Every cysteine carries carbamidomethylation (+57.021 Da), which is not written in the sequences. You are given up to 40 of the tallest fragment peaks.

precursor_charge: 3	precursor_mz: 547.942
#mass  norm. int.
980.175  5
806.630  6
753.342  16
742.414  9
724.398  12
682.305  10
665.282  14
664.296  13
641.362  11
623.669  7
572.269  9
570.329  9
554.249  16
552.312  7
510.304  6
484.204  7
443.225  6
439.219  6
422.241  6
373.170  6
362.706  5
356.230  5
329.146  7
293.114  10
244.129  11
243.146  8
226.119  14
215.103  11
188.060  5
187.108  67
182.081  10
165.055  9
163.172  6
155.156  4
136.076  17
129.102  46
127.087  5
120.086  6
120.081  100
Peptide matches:
  DVNKLATFAQDKEY (prob. 99%)
Modifications: none; Elemental formula: C73H112N18O25; Monoisotopic mass: 1640.8046 Da; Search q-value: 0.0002; Protein match: Dynactin subunit 1 (LOC113492373, A0A7E5VBP3); Taxon: Trichoplusia ni; Measured neutral mass: 1640.804 Da; Order not fixed by the main ion series: D1-V2, K4-L5, K12-E13
Peaks accounted for: 182.08 -> y(1) | 439.22 -> y(3) | 554.25 -> y(4) | 682.31 -> y(5) | 753.34 -> y(6) | 215.10 -> b(2) | 329.15 -> b(3) | 570.33 -> b(5) | 641.36 -> b(6) | 742.41 -> b(7) | 293.11 -> y(2)-H2O | 664.30 -> y(5)-H2O | 665.28 -> y(5)-NH3 | 552.31 -> b(5)-H2O | 724.40 -> b(7)-H2O | 362.71 -> b(7)-H2O^2 | 187.11 -> a(2) | 243.15 -> internal NK | 244.13 -> internal DK | 356.23 -> internal NKL | 373.17 -> internal DKE | 443.23 -> internal AQDK | 120.08 -> F immonium | 136.08 -> Y immonium

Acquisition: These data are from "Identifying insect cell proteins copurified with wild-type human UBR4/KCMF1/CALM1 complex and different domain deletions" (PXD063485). Source organism: Trichoplusia ni. Complexes overexpressed in High Five cells, purified by HisTrap and size-exclusion chromatography; in-solution urea denaturation, DTT/IAA, digestion with trypsin, LysC or AspN (semi-specific N-terminal search); Orbitrap Exploris 480. Recorded for this sample: strain: High Five cells; material: purified recombinant human UBR4/KCMF1/CALM1 complex with copurified insect proteins; extract: HisTrap affinity and size-exclusion purification. Digestion protease: Asp-N. The fragmentation method was HCD, and the measurements were made on Orbitrap Exploris 480.